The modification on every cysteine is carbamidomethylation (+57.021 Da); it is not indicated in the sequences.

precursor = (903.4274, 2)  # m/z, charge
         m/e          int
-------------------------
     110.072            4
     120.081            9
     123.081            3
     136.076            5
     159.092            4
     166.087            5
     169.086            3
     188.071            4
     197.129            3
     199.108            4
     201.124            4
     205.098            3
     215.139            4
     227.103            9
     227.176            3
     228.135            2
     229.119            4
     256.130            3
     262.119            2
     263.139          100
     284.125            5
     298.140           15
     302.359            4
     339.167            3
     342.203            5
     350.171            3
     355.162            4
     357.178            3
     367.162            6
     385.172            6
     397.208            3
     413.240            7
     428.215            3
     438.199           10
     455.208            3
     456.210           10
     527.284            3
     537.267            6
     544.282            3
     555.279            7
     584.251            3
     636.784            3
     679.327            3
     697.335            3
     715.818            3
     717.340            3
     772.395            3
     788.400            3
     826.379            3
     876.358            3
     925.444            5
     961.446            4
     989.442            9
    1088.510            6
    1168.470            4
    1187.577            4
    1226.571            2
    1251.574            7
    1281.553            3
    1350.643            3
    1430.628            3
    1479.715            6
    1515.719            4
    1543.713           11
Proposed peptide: TGPEAVYELEHM[Oxidation]GLPF
Confidence: 99%
Mods: oxidation on M12; Elemental formula: C82H120N18O26S; Theoretical neutral mass: 1804.8342 Da; Mass error: +3.4 ppm; Intensity explained: 72%; Cleavages seen: 10 of 15; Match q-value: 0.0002; Peptide ends: one end was not made by the enzyme; Residues whose order the peaks leave open: T1-P3, E8-E10, M12-G13
Ion assignments:
y2 263.14
internal-PEA 298.14
b14 1543.71
b5-H2O 438.20
b5 456.21
immonium F 120.08
internal-PE 227.10
b6 555.28
y10 1251.57
b4-H2O 367.16
y9 1088.51
b14-CH4SO 1479.72
b6-H2O 537.27
b4 385.17
y1 166.09
immonium Y 136.08
internal-GPE 284.13
y10-CH4SO 1187.58
immonium H 110.07
a14 1515.72
internal-GPEA 355.16
internal-PE-CO 199.11
y6 717.34
b13 1430.63
y11 1350.64
a6 527.28
a4 357.18
internal-PEAV 397.21
internal-HM[Oxidation]GL 455.21
a5 428.22
b3 256.13
b13(2+) 715.82
b11 1226.57
a3 228.14

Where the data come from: Taxonomy: Legionella pneumophila. Cleavage enzyme: trypsin. Instrument: Q Exactive; fragmentation: HCD.